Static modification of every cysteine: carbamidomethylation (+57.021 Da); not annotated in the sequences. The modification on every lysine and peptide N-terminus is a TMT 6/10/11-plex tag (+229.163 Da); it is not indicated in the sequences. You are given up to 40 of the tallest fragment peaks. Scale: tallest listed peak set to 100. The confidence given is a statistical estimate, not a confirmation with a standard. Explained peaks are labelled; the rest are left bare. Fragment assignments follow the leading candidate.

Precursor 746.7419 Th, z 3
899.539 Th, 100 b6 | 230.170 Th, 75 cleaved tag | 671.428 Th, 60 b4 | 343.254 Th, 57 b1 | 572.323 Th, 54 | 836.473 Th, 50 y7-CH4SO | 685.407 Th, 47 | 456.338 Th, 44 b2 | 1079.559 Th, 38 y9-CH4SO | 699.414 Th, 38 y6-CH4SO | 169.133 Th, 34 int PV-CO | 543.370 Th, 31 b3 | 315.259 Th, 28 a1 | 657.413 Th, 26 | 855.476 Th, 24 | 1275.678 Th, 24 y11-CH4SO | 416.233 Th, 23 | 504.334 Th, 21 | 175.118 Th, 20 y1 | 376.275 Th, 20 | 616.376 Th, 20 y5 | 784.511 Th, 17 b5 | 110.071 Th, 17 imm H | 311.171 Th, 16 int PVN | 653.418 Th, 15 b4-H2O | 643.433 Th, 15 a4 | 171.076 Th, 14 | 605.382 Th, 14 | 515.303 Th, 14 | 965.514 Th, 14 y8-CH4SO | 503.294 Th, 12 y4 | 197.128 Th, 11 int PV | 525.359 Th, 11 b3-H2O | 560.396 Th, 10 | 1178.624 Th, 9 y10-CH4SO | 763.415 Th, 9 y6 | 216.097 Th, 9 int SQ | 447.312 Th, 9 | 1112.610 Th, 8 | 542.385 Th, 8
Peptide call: IISQLDPVNEHM[+15.9949]LNTIR
Posterior probability: 95%
PTMs: oxidation on M12
Formula: C94[13C]4H165N26[15N]O30S
Measured neutral mass: 2237.204 Da
Residues the ladder does not order: P7-H11, N14-I16

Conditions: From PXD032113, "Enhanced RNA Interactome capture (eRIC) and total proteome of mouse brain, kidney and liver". Sample species: Mus musculus. Sample conditions: strain: C57BL/6J; genotype: wild type. Peptides were produced with trypsin as the protease. The data come from Orbitrap Fusion Lumos.